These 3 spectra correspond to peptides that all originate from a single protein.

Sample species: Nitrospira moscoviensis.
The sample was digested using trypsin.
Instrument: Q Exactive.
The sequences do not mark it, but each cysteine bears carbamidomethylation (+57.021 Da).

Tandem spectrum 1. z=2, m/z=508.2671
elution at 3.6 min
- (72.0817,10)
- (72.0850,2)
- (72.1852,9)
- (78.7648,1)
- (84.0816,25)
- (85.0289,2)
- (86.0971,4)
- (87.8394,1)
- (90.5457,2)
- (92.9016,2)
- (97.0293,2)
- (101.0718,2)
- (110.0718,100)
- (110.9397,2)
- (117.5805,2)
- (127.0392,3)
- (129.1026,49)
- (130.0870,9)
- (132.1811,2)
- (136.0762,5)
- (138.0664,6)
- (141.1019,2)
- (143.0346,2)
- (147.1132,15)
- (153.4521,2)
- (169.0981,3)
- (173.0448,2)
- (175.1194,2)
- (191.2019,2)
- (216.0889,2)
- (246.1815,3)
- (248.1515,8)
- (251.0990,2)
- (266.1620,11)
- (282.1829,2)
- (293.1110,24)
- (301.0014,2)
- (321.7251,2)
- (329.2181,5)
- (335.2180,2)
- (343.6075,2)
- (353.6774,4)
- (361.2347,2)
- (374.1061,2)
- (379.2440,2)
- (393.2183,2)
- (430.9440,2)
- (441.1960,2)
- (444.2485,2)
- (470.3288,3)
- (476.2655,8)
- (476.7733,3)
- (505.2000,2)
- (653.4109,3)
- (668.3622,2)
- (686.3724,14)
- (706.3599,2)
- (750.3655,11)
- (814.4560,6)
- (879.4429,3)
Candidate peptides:
- HKLEDM[+15.9949]VK (prob. 99%)
Peak annotations: 147.1132 [y1], 246.1815 [y2], 393.2183 [y3], 750.3655 [y6], 266.1620 [b2], 379.2440 [b3], 129.1026 [y1-H2O], 130.0870 [y1-NH3], 329.2181 [y3-CH4SO], 444.2485 [y4-CH4SO], 686.3724 [y6-CH4SO], 248.1515 [b2-H2O], 361.2347 [b3-H2O], 476.2655 [precursor-CH4SO(2+)], 505.2000 [int. LEDM[+15.9949]], 72.0817 [immonium V], 84.0816 [immonium K-NH3], 86.0971 [immonium L/I], 110.0718 [immonium H]

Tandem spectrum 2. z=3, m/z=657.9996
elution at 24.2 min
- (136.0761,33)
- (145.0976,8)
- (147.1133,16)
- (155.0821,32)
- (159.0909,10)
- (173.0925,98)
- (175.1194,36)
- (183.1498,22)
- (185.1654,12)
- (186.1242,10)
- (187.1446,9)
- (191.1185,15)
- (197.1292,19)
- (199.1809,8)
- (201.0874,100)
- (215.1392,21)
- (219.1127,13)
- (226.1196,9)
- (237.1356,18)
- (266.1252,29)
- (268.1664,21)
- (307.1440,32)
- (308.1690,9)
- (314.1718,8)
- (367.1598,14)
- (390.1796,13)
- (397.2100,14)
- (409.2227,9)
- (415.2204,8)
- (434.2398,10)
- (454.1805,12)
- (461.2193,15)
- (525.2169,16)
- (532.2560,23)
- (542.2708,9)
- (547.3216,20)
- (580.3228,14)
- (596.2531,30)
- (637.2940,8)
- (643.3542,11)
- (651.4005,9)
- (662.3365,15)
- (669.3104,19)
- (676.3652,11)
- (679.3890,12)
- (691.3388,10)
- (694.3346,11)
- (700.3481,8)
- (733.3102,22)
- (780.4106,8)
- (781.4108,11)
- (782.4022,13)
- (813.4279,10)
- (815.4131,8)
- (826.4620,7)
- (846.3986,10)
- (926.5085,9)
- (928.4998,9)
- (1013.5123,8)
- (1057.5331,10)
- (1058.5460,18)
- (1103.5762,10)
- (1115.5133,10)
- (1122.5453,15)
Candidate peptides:
- AELTAVHQYLLHAAM[+15.9949]CK (prob. 99%)
Peak annotations: 147.1133 [y1], 307.1440 [y2], 454.1805 [y3], 525.2169 [y4], 596.2531 [y5], 733.3102 [y6], 367.1598 [y6(2+)], 846.3986 [y7], 1122.5453 [y9], 694.3346 [y11(2+)], 201.0874 [b2], 314.1718 [b3], 415.2204 [b4], 1013.5123 [b9], 390.1796 [y3-CH4SO], 461.2193 [y4-CH4SO], 532.2560 [y5-CH4SO], 669.3104 [y6-CH4SO], 782.4022 [y7-CH4SO], 1058.5460 [y9-CH4SO], 662.3365 [y11-CH4SO(2+)], 397.2100 [b4-H2O], 173.0925 [a2], 187.1446 [int. LT-CO], 197.1292 [int. LT-H2O], 215.1392 [int. LT], 237.1356 [int. VH], 266.1252 [int. HQ], 409.2227 [int. TAVH], 542.2708 [int. HQYL], 136.0761 [immonium Y]

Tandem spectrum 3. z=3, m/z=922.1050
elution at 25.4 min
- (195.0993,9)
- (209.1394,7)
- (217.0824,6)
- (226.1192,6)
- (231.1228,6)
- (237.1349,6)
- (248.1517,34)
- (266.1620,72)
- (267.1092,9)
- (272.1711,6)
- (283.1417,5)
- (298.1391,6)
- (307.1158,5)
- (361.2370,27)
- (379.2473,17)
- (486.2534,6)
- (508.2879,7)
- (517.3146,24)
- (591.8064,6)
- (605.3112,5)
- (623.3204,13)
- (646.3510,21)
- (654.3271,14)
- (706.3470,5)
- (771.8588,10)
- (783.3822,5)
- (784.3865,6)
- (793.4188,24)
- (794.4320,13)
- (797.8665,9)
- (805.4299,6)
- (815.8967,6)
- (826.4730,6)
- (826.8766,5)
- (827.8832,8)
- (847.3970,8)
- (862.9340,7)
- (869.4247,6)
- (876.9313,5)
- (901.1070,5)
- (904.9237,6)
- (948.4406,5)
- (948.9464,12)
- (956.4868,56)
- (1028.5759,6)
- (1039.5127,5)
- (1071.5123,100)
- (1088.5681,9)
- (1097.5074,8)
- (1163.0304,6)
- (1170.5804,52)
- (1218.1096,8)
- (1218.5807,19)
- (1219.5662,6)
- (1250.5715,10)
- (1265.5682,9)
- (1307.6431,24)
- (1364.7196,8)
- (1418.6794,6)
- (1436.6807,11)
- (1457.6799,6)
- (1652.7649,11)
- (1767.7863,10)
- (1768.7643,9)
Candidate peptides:
- HKLEDM[+15.9949]VKDSEEHVDYFETQLR (prob. 99%)
Peak annotations: 517.3146 [y4], 646.3510 [y5], 793.4188 [y6], 956.4868 [y7], 1071.5123 [y8], 1170.5804 [y9], 1307.6431 [y10], 654.3271 [y10(2+)], 1436.6807 [y11], 1652.7649 [y13], 826.8766 [y13(2+)], 1767.7863 [y14], 948.4406 [y15(2+)], 266.1620 [b2], 379.2473 [b3], 508.2879 [b4], 623.3204 [b5], 869.4247 [b7], 1457.6799 [b12], 797.8665 [b13(2+)], 847.3970 [b14(2+)], 904.9237 [b15(2+)], 1418.6794 [y11-H2O], 248.1517 [b2-H2O], 361.2370 [b3-H2O], 605.3112 [b5-H2O], 209.1394 [int. HV-CO], 217.0824 [int. SE], 237.1349 [int. HV], 267.1092 [int. EH]

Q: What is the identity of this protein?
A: Bacterioferritin (bfrA, A0A0K2G9N6).

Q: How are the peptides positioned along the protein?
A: AELTAVHQYLLHAAMCK (17-33), HKLEDMVK (118-125), HKLEDMVKDSEEHVDYFETQLR (118-139).

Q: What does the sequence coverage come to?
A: 25%, that is 39 of 156 residues.